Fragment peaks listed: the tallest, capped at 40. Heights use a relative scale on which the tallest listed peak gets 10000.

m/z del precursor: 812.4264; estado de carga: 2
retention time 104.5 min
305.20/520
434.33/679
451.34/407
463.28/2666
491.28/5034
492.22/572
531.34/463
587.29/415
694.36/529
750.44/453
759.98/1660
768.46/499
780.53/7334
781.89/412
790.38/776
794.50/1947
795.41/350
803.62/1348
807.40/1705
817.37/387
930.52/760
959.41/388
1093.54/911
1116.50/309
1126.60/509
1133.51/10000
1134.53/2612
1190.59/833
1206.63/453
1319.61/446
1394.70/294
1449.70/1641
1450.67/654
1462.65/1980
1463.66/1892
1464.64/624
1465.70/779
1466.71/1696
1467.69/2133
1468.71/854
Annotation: 463.28 a1, 491.28 b1, 492.22 b1 M+1, 531.34 y4, 694.36 y5, 790.38 y6-NH3, 803.62 p-H2O(2+), 807.40 y6, 817.37 b4, 930.52 b5, 1093.54 b6, 1116.50 y9-NH3, 1133.51 y9, 1134.53 y9 M+1, 1206.63 b7, 1449.70 b9, 1450.67 b9 M+1
Plausible peptides: {"[+304.2071]-WPNDLYLQDR": "99%"}
Elemental formula: C68[13C]7H111N17[15N]2O21
Backbone bonds with an ion: 6 of 9
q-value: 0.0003
Protein: Bifunctional ligase/repressor BirA (birA, P06709)
Protein positions: 173-182

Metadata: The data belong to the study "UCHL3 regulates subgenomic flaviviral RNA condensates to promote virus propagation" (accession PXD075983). Source organism: Homo sapiens. The sample: strain: HEK293; material: streptavidin pulldown of cell lysate; extract: biotinylated proteins (BASU proximity labelling, streptavidin enrichment); mixed conditions: ZIKV sfRNA-BoxB or control RNA motif, Zika virus or mock infection. Peptides were generated by digestion with trypsin. How were the spectra acquired? On Q Exactive HF, using CID. Fragment m/z values are accurate only to about 0.5.